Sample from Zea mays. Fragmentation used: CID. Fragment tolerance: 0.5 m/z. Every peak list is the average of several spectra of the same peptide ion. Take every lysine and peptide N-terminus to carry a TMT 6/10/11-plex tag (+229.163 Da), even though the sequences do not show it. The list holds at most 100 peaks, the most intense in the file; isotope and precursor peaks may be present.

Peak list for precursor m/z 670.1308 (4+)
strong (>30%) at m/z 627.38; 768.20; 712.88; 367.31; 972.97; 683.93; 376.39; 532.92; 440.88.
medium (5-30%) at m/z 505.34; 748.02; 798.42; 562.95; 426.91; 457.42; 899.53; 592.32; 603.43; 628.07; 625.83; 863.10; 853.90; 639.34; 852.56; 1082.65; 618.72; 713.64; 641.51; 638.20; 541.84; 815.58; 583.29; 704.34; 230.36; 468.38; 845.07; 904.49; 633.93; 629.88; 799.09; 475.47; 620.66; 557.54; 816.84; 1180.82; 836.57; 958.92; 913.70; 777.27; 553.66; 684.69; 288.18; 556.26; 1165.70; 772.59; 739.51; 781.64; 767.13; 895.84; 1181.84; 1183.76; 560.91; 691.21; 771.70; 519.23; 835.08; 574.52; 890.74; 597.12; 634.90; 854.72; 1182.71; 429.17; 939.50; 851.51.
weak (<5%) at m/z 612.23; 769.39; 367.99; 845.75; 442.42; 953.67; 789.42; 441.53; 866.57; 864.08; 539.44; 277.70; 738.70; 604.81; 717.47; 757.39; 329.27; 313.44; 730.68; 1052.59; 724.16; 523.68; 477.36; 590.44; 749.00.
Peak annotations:
376.39,y1
367.31,y2^2
440.88,y3^2
505.34,y4^2
562.95,y5^2
683.93,y7^2
748.02,y8^2
798.42,y9^2
863.10,y10^2
913.70,y11^2
457.42,b2
781.64,b5
852.56,b6
953.67,b7
1082.65,b8
541.84,b8^2
1183.76,b9
592.32,b9^2
712.88,b11^2
899.53,b14^2
972.97,b15^2
583.29,b9-H2O^2
532.92,y9^3 or b8-H2O^2
627.38,y6^2 or y12-H2O^3
Likeliest peptide: NLPLNATETQLEDEFKK
Conf.: very strong, 99%
Mods: only the fixed ones
Chemical formula: C111[13C]12H200N25[15N]3O37
Theoretical neutral mass: 2676.4943 Da
Explained intensity: 52%
Bonds covered: 13 of 16
Order taken from the database: N1-L2, P3-N5